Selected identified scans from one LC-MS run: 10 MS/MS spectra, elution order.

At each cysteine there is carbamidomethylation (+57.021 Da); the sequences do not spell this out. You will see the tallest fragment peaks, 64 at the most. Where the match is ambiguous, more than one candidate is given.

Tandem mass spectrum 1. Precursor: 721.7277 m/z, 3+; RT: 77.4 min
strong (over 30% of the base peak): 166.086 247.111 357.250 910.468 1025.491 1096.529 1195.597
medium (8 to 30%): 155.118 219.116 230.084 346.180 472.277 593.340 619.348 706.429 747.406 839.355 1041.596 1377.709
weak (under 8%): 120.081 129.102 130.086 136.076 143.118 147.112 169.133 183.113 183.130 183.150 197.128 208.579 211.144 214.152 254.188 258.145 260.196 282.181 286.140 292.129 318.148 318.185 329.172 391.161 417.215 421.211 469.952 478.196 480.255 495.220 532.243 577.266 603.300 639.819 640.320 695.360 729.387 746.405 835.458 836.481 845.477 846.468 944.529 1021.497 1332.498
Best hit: HGTIALIEEGTPVVGLATQEK - 0.90
Precursor mass error: +1.4 ppm
Precursor neutral mass: 2162.161 Da
Order not shown by the fragments: H1-A5, E9-T11, G15-E20
Ions assigned: {"y1+ +K": 147.112, "y7+": 746.405, "y8+ +V": 845.477, "y9+ +V": 944.529, "y10+ +P": 1041.596, "y14++": 729.387, "b5+": 480.255, "b6+ +L": 593.340, "b7+ +I": 706.429, "b8+ +E": 835.458, "y1-H2O+": 129.102, "y1-NH3+": 130.086, "y2-H2O+": 258.145}

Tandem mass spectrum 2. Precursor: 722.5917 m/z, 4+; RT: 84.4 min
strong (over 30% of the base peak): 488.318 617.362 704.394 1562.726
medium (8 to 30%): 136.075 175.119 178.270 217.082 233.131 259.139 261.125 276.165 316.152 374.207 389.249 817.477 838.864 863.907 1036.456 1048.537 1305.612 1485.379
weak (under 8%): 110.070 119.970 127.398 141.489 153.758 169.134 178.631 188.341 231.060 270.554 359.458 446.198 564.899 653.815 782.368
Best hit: M[Oxidation]LIDTHVHLNDEQYDDDLSEVITR - 0.90
Precursor mass error: +1.2 ppm
Precursor neutral mass: 2886.338 Da
Order not shown by the fragments: M1-L2, D4-D11, E12-Q13, Y14-D17
Ions assigned: {"y1+ +R": 175.119, "y2+ +T": 276.165, "y3+ +I": 389.249, "y4+ +V": 488.318, "y5+ +E": 617.362, "y6+ +S": 704.394, "y7+ +L": 817.477, "b2+ +M[Oxidation]L": 261.125, "b3+ +I": 374.207, "b11+": 1305.612, "b13+ +EQ": 1562.726, "y2-NH3+": 259.139, "a2+": 233.131, "int. DT": 217.082, "int. DD": 231.060, "int. DLS": 316.152, "imm(H)": 110.070, "imm(Y)": 136.075}

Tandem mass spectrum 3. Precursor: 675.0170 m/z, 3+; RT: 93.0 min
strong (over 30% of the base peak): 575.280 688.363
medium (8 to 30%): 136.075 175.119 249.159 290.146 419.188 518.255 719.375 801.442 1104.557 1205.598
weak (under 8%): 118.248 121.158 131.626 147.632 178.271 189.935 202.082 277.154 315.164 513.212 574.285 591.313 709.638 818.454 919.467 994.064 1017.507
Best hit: YISNIQVTSSEILGVEDR - 0.99
Precursor mass error: +1.1 ppm
Precursor neutral mass: 2022.029 Da
Order not shown by the fragments: Y1-I2, S3-I5, S10-E11
Ions assigned: {"y1+ +R": 175.119, "y2+ +D": 290.146, "y3+ +E": 419.188, "y4+ +V": 518.255, "y5+ +G": 575.280, "y6+ +L": 688.363, "y7+ +I": 801.442, "y9+ +SE": 1017.507, "y10+ +S": 1104.557, "y11+ +T": 1205.598, "b2+ +YI": 277.154, "b5+ +SNI": 591.313, "b6+ +Q": 719.375, "b5-NH3+": 574.285, "a2+": 249.159, "int. SN": 202.082, "int. ISN": 315.164, "imm(Y)": 136.075}

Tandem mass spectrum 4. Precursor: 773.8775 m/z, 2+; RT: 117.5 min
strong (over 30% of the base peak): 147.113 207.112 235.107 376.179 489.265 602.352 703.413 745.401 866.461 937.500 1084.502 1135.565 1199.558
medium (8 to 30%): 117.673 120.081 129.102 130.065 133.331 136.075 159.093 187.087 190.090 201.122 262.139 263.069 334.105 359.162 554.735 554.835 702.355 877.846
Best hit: SFIDM[Oxidation]AYTLLNDK - 0.99
Precursor mass error: +1.3 ppm
Organism: Staphylococcus aureus
Precursor neutral mass: 1545.740 Da
Order not shown by the fragments: S1-F2, D4-M5, Y7-T8
Ions assigned: {"y1+ +K": 147.113, "y2+ +D": 262.139, "y3+ +N": 376.179, "y4+ +L": 489.265, "y5+ +L": 602.352, "y7+ +YT": 866.461, "y8+ +A": 937.500, "y10+ +DM[Oxidation]": 1199.558, "b2+ +SF": 235.107, "y1-H2O+": 129.102, "y10-CH4SO+": 1135.565, "a2+": 207.112, "int. DM[Oxidation]": 263.069, "int. DM[Oxidation]A": 334.105, "imm(F)": 120.081, "imm(Y)": 136.075}

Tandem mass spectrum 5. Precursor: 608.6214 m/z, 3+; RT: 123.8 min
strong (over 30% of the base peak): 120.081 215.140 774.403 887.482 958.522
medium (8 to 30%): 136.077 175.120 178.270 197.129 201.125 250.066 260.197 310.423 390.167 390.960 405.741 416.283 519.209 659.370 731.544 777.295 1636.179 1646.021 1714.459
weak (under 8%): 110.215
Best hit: EDASMNFAAIDELLER - 0.90
Precursor mass error: +0.9 ppm
Organism: Staphylococcus aureus
Precursor neutral mass: 1822.842 Da
Order not shown by the fragments: E1-A8, E12-E15
Ions assigned: {"y1+ +R": 175.120, "y5+": 659.370, "y6+ +D": 774.403, "y7+ +I": 887.482, "y8+ +A": 958.522, "b7-H2O+": 777.295, "imm(F)": 120.081}

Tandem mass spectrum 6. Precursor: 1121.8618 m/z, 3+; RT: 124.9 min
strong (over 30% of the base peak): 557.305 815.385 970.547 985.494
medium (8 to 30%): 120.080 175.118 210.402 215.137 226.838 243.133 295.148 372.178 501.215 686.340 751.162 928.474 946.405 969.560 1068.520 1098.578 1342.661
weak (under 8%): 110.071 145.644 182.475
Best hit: IEEEIATLDDEDKEMFLEDLGIEEPGLDR - 0.90
Precursor mass error: +1.1 ppm
Precursor neutral mass: 3362.564 Da
Order not shown by the fragments: I1-E2, I5-L17, E18-D19, P25-D28
Ions assigned: {"y1+ +R": 175.118, "y5+": 557.305, "y6+ +E": 686.340, "y7+ +E": 815.385, "y8+ +I": 928.474, "y9+ +G": 985.494, "y10+ +L": 1098.578, "y12+ +ED": 1342.661, "b2+ +IE": 243.133, "b3+ +E": 372.178, "b4+ +E": 501.215, "b16-NH3++": 946.405, "a2+": 215.137, "imm(F)": 120.080}

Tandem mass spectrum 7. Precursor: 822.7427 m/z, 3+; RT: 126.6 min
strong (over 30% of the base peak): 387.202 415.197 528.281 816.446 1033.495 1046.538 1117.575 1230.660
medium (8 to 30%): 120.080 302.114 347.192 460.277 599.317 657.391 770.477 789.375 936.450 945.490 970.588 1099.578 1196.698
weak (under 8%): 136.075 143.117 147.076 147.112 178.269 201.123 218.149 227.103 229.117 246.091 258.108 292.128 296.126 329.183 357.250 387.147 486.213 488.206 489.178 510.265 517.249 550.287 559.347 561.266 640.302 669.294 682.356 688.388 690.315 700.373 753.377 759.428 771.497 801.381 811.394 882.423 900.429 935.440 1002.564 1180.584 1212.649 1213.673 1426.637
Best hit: MNIEEFDYDLPESLIAQTPLK - 0.90
Precursor mass error: +1.1 ppm
Organism: Staphylococcus aureus
Precursor neutral mass: 2465.206 Da
Order not shown by the fragments: M1-N2, I3-L10, P11-E12, S13-L14, A16-T18, P19-L20
Ions assigned: {"y1+ +K": 147.112, "y3+ +PL": 357.250, "y6+ +AQT": 657.391, "y7+ +I": 770.477, "y9+ +SL": 970.588, "y11+ +PE": 1196.698, "b2+ +MN": 246.091, "imm(F)": 120.080, "imm(Y)": 136.075}

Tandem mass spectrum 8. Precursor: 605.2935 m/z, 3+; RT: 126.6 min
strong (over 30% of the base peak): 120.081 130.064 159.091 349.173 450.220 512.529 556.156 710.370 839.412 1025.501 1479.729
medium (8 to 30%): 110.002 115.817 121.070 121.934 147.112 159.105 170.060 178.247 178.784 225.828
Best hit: QEAIEFAWEFLTSDK - 0.90
Precursor mass error: +0.9 ppm
Organism: Staphylococcus aureus
Precursor neutral mass: 1812.859 Da
Order not shown by the fragments: Q1-A7, F10-L11, S13-D14
Ions assigned: {"y1+ +K": 147.112, "y3+ +SD": 349.173, "y4+ +T": 450.220, "y6+ +FL": 710.370, "y7+ +E": 839.412, "y8+ +W": 1025.501, "imm(F)": 120.081, "imm(W)": 159.091}

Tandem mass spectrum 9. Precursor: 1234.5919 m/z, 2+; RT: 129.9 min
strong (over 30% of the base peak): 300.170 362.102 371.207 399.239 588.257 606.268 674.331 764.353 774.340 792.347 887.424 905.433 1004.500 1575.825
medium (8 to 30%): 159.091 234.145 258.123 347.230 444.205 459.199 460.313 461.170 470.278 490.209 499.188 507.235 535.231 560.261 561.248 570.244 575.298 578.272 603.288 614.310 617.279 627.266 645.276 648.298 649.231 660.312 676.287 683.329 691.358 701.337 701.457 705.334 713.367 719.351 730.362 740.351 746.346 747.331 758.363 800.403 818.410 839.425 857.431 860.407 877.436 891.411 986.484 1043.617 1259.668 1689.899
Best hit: DDMVMGMLSQTSENEVQILLSK - 0.90
Precursor mass error: +1.9 ppm
Precursor neutral mass: 2467.169 Da
Order not shown by the fragments: D1-M3, M5-G6, M7-L8, S9-T11, S12-E13, N14-V16, Q17-I18, S21-K22
Ions assigned: {"y2+ +SK": 234.145, "y3+ +L": 347.230, "y4+ +L": 460.313, "y6+ +QI": 701.457, "y9+ +NEV": 1043.617, "y11+ +SE": 1259.668, "y14+ +SQT": 1575.825, "y18++": 1004.500, "b3+ +DDM": 362.102, "b4+ +V": 461.170, "b6+ +MG": 649.231}

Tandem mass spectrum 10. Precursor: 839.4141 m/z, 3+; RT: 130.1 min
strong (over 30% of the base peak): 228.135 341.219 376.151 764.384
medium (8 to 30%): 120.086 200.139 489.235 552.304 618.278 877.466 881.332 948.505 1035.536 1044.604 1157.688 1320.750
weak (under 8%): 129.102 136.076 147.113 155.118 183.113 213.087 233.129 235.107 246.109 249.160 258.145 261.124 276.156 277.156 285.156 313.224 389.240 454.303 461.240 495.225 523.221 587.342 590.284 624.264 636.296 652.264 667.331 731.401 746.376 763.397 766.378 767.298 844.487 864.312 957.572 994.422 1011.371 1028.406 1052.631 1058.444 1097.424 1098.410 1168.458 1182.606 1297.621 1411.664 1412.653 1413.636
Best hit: NILLPYDFENDFSAIPDYLEK - 0.99
Precursor mass error: +1.8 ppm
Precursor neutral mass: 2515.220 Da
Order not shown by the fragments: N1-I2, P5-E9
Ions assigned: {"y1+ +K": 147.113, "y2+ +E": 276.156, "y3+ +L": 389.240, "y4+ +Y": 552.304, "y5+ +D": 667.331, "y6+ +P": 764.384, "y7+ +I": 877.466, "y8+ +A": 948.505, "y9+ +S": 1035.536, "y10+ +F": 1182.606, "y11+ +D": 1297.621, "y12+ +N": 1411.664, "b2+ +NI": 228.135, "b3+ +L": 341.219, "b4+ +L": 454.303, "y1-H2O+": 129.102, "y2-H2O+": 258.145, "y6-H2O+": 746.376, "a2+": 200.139, "a3+": 313.224, "int. PD": 213.087, "int. PY-CO": 233.129, "int. FS": 235.107, "int. YL-CO": 249.160, "int. PY": 261.124, "int. YL": 277.156, "int. PYD": 376.151, "int. LPYD": 489.235, "int. PYDF": 523.221, "int. PDYLE": 618.278, "int. PYDFE": 652.264, "imm(Y)": 136.076}

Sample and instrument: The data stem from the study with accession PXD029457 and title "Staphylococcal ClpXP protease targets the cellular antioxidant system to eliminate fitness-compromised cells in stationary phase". The sample was sourced from Staphylococcus aureus. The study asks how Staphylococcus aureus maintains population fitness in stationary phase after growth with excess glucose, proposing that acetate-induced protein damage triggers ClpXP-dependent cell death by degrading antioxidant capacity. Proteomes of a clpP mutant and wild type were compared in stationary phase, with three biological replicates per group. The proteins underwent trypsin digestion. Tandem mass spectra were obtained on Orbitrap Fusion Lumos.